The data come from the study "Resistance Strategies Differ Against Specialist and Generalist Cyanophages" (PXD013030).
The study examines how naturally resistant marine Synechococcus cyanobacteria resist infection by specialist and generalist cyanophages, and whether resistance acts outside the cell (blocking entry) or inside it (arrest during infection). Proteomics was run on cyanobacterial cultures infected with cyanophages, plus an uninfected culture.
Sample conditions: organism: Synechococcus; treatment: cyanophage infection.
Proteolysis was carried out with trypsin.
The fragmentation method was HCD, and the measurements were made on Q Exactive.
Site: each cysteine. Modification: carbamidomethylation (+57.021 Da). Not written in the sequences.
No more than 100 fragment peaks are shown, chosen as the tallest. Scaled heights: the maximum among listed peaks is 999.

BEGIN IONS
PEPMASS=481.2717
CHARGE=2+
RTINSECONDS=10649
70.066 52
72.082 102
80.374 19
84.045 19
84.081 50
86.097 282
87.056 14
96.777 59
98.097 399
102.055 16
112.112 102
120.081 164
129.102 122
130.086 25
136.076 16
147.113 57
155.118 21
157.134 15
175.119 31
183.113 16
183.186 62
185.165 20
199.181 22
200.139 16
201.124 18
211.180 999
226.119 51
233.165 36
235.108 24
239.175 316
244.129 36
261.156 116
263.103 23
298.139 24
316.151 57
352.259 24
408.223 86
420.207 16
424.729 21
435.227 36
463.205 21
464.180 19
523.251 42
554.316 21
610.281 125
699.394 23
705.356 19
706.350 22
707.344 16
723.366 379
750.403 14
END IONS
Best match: [Delta:H(2)C(2)]-LVLSDFNK, likely, 70%; alternatively none of these, unlikely, 30%
Peak assignments: 147.113 y(1) | 261.156 y(2) | 408.223 y(3) | 523.251 y(4) | 610.281 y(5) | 723.366 y(6) | 239.175 b(2) | 352.259 b(3) | 554.316 b(5) | 129.102 y(1)-H2O | 130.086 y(1)-NH3 | 244.129 y(2)-NH3 | 705.356 y(6)-H2O | 112.112 a(1) | 211.180 a(2) | 183.113 int. LS-H2O | 201.124 int. LS | 235.108 int. DF-CO | 263.103 int. DF | 298.139 int. LSD-H2O | 316.151 int. LSD | 464.180 int. SDFN | 72.082 imm(V) | 84.081 imm(K-NH3) | 86.097 imm(L/I) | 87.056 imm(N) | 120.081 imm(F)